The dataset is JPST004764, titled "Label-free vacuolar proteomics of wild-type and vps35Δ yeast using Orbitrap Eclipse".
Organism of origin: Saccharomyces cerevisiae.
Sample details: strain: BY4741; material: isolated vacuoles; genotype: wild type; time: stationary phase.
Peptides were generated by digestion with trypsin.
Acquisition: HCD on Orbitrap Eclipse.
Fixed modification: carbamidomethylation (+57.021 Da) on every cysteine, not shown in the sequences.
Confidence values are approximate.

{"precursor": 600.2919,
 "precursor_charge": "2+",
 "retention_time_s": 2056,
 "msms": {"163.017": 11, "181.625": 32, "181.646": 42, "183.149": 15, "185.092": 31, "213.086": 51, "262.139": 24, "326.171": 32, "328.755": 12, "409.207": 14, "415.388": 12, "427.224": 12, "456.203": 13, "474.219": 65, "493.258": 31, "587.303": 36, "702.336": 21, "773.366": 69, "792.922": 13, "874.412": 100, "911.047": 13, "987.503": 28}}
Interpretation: DPLTADLPDDK 0.99
Theoretical neutral mass: 1198.5717 Da
Mass error: -2.1 ppm
Matched intensity: 72%
Backbone bonds with an ion: 7 of 10
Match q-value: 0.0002
Neutral mass: 1198.569 Da
Residues whose order the peaks leave open: D1-P2, P8-D9, D10-K11
Labelled peaks: {"262.139": "y2 +DK", "474.219": "y4 +PD", "587.303": "y5 +L", "702.336": "y6 +D", "773.366": "y7 +A", "874.412": "y8 +T", "987.503": "y9 +L", "213.086": "b2 +DP", "326.171": "b3 +L", "456.203": "y4-H2O", "409.207": "b4-H2O", "185.092": "a2"}